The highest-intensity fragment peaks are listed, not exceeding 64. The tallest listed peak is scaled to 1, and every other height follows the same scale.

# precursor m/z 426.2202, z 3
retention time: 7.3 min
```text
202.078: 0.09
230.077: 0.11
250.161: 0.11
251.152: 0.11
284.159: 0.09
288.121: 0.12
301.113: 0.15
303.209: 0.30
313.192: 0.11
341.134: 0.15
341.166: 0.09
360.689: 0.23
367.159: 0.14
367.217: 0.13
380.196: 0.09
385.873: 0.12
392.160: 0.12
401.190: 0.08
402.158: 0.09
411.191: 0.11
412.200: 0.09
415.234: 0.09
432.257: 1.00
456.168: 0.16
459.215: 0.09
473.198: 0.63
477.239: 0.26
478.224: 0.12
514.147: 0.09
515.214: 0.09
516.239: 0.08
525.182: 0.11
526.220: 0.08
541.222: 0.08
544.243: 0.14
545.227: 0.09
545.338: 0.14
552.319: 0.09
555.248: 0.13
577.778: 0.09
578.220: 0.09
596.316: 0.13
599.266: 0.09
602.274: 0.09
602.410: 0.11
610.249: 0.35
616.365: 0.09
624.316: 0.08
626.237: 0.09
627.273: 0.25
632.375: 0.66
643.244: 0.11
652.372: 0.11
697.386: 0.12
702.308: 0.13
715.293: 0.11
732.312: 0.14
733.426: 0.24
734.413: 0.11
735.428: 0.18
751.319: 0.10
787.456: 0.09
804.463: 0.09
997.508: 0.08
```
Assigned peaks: 303.209 [y2]; 432.257 [y3]; 545.338 [y4]; 632.375 [y5]; 733.426 [y6]; 367.217 [y6^2]; 804.463 [y7]; 473.198 [b4]; 544.243 [b5]; 732.312 [b7]; 415.234 [y3-17]; 456.168 [b4-17]; 526.220 [b5-18]; 627.273 [b6-18]; 715.293 [b7-17]; 516.239 [a5]; 230.077 [internal ND]; 288.121 [internal DAT]; 301.113 [internal NDA]
Peptide: DKNDATSLEKR (0.99)
Formula: C51H89N17O21
Precursor mass error: -2.4 ppm
Bonds covered: 6 of 10
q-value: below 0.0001

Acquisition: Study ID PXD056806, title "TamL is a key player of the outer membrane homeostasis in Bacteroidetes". Species: Flavobacterium johnsoniae. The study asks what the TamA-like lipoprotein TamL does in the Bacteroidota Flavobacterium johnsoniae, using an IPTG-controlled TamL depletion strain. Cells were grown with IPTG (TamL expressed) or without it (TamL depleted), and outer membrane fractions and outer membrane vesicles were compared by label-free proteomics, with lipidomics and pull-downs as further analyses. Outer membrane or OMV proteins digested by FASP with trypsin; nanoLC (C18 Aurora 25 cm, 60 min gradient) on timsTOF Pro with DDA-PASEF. Conditions of this sample: medium: CYE medium. Proteins were subjected to digestion with trypsin. For these measurements the instrument was timsTOF Pro.